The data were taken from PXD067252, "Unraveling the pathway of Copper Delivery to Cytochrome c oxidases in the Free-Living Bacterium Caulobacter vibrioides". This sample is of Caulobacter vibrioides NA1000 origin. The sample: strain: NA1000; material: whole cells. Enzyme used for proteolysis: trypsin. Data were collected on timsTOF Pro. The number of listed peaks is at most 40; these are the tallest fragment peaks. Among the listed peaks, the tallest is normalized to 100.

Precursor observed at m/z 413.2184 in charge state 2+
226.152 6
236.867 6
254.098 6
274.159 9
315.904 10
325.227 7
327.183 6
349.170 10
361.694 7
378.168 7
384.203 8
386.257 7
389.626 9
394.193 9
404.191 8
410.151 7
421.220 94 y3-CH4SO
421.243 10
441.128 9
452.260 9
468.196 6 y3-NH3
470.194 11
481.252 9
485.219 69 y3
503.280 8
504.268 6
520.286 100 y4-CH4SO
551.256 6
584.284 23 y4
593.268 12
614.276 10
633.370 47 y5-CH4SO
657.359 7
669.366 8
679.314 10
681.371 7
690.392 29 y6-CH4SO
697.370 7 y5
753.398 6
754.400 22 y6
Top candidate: AGLVYM[Oxidation]R (firm, 98%)
Modifications: oxidation on M6
Formula: C36H60N10O10S
Calculated monoisotopic mass: 824.4215 Da
Precursor error: +1.0 ppm
Intensity explained: 61%
Backbone bonds with an ion: 4 of 6
Measured neutral mass: 824.422 Da
Order not shown by the fragments: Y5-R7